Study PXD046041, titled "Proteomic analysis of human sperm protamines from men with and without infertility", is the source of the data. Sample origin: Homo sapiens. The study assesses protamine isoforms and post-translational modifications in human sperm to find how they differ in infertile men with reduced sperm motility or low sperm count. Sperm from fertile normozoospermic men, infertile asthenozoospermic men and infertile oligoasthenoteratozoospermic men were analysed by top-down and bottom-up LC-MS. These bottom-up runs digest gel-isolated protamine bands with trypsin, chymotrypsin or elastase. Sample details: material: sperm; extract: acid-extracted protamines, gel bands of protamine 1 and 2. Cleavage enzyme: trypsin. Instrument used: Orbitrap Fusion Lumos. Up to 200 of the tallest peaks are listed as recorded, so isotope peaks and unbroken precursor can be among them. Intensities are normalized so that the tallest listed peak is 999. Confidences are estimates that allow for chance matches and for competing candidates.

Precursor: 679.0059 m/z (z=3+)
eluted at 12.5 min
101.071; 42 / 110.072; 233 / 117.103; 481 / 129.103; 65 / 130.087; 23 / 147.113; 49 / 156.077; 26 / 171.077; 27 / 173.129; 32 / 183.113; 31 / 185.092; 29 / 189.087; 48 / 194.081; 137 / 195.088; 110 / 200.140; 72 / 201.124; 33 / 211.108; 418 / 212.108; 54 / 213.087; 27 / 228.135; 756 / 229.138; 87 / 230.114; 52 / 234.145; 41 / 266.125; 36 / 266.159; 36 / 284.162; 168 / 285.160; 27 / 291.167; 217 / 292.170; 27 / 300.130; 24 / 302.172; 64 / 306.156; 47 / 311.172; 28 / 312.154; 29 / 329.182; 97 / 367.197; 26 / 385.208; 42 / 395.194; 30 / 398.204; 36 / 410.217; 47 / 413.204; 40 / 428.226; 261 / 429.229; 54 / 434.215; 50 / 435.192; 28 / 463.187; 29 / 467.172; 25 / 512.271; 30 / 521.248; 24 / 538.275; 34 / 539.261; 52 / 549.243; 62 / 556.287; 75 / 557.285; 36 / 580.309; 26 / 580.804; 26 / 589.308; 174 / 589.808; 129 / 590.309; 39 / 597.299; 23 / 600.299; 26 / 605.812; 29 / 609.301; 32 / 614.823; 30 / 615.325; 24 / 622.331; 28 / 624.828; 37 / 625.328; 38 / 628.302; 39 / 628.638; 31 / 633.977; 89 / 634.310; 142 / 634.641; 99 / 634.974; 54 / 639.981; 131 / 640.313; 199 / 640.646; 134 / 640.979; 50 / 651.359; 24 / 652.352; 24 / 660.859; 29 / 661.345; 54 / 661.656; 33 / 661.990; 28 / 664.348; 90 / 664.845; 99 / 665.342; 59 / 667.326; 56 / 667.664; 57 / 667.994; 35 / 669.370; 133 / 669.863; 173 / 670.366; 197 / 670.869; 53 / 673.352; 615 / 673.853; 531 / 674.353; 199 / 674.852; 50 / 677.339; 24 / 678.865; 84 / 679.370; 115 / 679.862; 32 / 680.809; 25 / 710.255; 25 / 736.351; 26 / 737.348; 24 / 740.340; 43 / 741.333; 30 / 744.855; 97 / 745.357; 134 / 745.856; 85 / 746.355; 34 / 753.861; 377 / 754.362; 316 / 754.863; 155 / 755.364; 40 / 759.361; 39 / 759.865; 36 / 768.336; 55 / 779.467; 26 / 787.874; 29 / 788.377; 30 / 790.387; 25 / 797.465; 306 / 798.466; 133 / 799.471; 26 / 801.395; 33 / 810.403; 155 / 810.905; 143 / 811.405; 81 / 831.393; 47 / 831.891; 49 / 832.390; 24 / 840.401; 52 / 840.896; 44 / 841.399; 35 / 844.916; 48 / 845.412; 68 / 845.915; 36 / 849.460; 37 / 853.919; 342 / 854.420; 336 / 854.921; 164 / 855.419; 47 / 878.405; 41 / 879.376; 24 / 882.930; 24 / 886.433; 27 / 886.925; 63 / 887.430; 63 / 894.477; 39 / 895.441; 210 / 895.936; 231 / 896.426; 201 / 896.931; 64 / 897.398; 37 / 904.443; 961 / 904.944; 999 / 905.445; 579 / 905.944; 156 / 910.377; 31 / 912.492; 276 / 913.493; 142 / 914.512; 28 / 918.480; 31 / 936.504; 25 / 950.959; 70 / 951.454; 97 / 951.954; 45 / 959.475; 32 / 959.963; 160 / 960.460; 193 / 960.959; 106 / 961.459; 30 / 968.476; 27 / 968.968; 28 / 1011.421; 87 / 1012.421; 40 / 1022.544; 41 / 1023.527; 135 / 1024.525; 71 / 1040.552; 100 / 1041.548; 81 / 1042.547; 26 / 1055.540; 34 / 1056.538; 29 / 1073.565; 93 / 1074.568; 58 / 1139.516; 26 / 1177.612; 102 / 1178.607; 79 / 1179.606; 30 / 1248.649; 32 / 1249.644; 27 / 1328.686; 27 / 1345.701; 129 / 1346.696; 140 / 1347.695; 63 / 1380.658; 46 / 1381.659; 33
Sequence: unassigned